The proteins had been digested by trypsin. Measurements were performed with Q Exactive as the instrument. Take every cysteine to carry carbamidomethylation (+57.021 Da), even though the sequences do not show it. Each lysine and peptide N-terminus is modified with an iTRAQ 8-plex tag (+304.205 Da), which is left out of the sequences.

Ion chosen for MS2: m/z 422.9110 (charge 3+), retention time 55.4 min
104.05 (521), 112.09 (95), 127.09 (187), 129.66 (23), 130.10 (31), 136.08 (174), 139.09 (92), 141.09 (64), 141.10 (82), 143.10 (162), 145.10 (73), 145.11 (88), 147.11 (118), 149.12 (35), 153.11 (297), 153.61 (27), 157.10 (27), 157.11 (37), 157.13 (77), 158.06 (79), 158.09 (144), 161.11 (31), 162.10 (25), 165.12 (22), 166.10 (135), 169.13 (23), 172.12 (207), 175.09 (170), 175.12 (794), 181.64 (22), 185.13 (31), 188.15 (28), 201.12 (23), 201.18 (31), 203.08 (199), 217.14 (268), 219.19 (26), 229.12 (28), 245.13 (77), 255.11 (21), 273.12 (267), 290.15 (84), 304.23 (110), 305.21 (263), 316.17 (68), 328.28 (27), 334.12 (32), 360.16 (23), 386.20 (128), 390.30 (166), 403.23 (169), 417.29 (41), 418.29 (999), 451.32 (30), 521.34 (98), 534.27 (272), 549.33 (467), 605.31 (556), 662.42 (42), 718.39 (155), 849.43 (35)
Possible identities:
1. IMIAMLDR (high)
Modifications: only the fixed ones
Share of listed intensity explained: 69%
Bond coverage: 7 of 7
Explained peaks: 418.29 is b_1, 175.12 is y_1, 605.31 is y_5, 104.05 is Imm-M, 549.33 is b_2, 534.27 is y_4, 217.14 is int. MI-CO, 273.12 is y_2-NH3, 203.08 is int. AM, 175.09 is int. AM-CO, 403.23 is y_3, 390.30 is a_1, 718.39 is y_6, 158.09 is y_1-NH3, 386.20 is y_3-NH3, 521.34 is a_2, 112.09 is Imm-R-NH3, 290.15 is y_2, 157.13 is int. IA-CO, 245.13 is int. MI, 316.17 is int. MIA, 662.42 is b_3, 157.11 is y_1-H2O, 849.43 is y_7, 185.13 is int. IA, 229.12 is int. LD, 201.12 is int. LD-CO